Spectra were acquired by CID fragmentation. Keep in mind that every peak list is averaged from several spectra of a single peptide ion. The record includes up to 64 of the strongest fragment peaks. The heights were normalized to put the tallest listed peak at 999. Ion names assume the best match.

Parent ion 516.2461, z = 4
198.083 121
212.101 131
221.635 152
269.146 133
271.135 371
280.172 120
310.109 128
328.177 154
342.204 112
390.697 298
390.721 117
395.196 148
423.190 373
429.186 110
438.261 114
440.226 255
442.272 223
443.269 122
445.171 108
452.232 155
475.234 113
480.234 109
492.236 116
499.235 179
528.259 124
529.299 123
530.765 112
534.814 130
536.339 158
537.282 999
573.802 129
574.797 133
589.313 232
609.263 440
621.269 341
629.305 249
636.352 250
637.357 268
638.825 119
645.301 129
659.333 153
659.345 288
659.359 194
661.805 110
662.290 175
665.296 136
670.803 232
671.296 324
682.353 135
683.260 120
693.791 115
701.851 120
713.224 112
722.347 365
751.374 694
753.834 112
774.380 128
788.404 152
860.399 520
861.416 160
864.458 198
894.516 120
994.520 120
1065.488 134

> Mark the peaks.
442.272,y4
221.635,y4²⁺
529.299,y5 +S
860.399,y8 +SDE
499.235,y9²⁺ +H
621.269,y11²⁺ +DE
670.803,y12²⁺ +V
310.109,b3 +DHG
423.190,b4 +L
212.101,b4²⁺
609.263,b5 +W
722.347,b6 +L
1065.488,b9 +VDE
645.301,b11²⁺ +HS
661.805,y12-H2O²⁺
662.290,y12-NH3²⁺
693.791,b12-H2O²⁺
395.196,a4
328.177,int LVD
443.269,y4+i
671.296,y12²⁺+i
861.416,y8+i

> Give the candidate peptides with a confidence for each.
DHGLWLVDEHSDESPLGR
Match confidence: almost certain, 99%

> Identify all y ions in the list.
y4, y5, y8, y9, y11 and y12.

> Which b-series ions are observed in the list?
b3, b4, b5, b6, b9 and b11.